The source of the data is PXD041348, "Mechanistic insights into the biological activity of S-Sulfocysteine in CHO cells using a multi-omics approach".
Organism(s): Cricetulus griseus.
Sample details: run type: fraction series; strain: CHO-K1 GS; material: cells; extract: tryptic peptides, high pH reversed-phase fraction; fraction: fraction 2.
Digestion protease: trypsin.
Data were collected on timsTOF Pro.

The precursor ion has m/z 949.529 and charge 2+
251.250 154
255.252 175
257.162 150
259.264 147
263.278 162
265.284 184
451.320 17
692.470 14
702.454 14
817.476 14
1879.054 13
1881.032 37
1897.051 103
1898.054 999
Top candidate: [TMTpro]-LANVDEEMLQK[TMTpro]
Probability correct: 0.90
Could also be: nothing close
Modified residues: a TMTpro tag on the N-terminus and a TMTpro tag on K11
Molecular formula: C70[13C]14H142N16[15N]4O26S
Calculated monoisotopic mass: 1897.0476 Da
Bonds covered: 4 of 10
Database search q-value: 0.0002
Observed mass: 1897.043 Da
Matched peaks: 1898.05 -> p | 451.32 -> y1 | 702.45 -> b4 | 817.48 -> b5 | 692.47 -> y3